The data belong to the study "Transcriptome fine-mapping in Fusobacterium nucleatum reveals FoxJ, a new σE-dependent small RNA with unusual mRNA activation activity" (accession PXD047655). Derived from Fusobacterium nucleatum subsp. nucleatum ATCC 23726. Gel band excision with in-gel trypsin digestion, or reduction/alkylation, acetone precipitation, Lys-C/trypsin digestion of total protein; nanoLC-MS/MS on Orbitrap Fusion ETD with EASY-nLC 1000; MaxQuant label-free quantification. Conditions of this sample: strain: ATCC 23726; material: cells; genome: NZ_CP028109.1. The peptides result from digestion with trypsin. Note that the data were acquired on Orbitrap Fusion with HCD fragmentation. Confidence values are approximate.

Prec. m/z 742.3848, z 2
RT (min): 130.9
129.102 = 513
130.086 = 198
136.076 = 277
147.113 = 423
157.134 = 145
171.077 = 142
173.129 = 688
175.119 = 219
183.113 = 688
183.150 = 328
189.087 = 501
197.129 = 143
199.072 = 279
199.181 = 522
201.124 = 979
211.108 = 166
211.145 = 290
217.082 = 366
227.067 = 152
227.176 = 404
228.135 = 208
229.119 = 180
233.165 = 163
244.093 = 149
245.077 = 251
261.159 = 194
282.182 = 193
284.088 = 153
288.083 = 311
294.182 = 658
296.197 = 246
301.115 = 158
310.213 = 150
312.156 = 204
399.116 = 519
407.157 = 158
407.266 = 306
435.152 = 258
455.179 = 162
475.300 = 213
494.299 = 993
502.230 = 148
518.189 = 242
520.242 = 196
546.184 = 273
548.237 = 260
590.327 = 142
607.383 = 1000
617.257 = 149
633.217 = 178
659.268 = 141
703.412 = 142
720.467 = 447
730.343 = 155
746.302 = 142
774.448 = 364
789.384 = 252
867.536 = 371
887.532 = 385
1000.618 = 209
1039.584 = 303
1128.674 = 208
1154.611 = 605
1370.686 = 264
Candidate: ISEN[Deamidated]GDFILSLFK (0.99)
Modifications: deamidation on N4; Formula: C69H106N14O22; Intensity explained: 61%; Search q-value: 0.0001; Source protein: Peptidyl-prolyl cis-trans isomerase (HMPREF0397_1674, D5REN9); Location: 184-196; Measured neutral mass: 1482.755 Da; Residues the ladder does not order: G5-D6
Peak assignments:
m/z 147.113: y1
m/z 294.182: y2
m/z 407.266: y3
m/z 494.299: y4
m/z 607.383: y5
m/z 720.467: y6
m/z 867.536: y7
m/z 1039.584: y9
m/z 1154.611: y10
m/z 1370.686: y12
m/z 201.124: b2
m/z 129.102: y1-H2O
m/z 130.086: y1-NH3
m/z 183.113: b2-H2O
m/z 312.156: b3-H2O
m/z 746.302: b7-H2O
m/z 173.129: a2
m/z 189.087: int(SE-CO)
m/z 199.072: int(SE-H2O)
m/z 199.181: int(IL-CO)
m/z 217.082: int(SE)
m/z 227.067: int(EN[Deamidated]-H2O)
m/z 227.176: int(IL)
m/z 233.165: int(FI-CO)
m/z 245.077: int(EN[Deamidated])
m/z 261.159: int(FI)
m/z 288.083: int(N[Deamidated]GD)
m/z 435.152: int(N[Deamidated]GDF)